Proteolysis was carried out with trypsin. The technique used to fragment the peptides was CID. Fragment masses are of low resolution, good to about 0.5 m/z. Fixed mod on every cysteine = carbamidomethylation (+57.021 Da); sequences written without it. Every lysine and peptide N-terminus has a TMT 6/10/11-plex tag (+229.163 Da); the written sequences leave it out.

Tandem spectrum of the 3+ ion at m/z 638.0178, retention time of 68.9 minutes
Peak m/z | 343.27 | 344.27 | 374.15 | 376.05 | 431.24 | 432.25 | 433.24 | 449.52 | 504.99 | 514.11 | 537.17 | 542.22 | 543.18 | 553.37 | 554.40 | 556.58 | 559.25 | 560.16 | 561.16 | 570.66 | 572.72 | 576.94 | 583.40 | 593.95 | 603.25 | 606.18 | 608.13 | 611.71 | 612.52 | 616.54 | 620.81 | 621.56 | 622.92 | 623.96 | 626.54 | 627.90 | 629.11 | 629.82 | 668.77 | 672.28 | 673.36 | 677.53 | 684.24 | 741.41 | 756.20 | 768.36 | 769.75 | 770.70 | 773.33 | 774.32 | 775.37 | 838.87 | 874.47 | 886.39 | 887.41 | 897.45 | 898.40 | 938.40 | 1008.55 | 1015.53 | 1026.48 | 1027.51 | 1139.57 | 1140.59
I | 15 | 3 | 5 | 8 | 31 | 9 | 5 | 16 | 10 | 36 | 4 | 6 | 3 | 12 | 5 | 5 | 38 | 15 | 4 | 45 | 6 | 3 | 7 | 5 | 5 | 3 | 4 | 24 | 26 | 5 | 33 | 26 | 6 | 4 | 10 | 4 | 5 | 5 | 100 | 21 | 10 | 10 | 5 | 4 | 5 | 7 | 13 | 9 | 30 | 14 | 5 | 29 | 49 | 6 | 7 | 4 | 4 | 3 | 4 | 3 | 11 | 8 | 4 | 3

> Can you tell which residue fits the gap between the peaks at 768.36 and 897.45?
Between the peaks lies a gap of 129.09, matching glutamate (E), for which the residue mass is 129.04.

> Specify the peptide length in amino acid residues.
15 residues long.

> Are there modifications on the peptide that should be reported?
No.

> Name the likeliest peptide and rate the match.
1. IPLSQEEITLQGHAF - very strong, 99%

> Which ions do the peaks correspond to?
343.27,b1
374.15,y3
431.24,y4
432.25,y4 iso1
504.99,b7-H2O^2
514.11,b7^2
542.22,y5-NH3
553.37,b3
554.40,b3 iso1
559.25,y5
560.16,y5 iso1
570.66,b8^2
572.72,y10^2
620.81,b9^2
672.28,y6
673.36,y6 iso1
677.53,b10^2
741.41,b11^2
768.36,b5
769.75,b12^2
773.33,y7
774.32,y7 iso1
838.87,b13^2
874.47,b14^2
886.39,y8
897.45,b6
1008.55,b7-H2O
1015.53,y9
1026.48,b7
1027.51,b7 iso1
1139.57,b8
1140.59,b8 iso1

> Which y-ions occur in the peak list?
y3, y4, y5, y6, y7, y8, y9 and y10.

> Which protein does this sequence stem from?
Methylcrotonoyl-CoA carboxylase subunit alpha, mitochondrial (MCCC1, Q96RQ3), residues 368 to 382.

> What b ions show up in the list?
b1, b3, b5, b6, b7, b8, b9, b10, b11, b12, b13 and b14.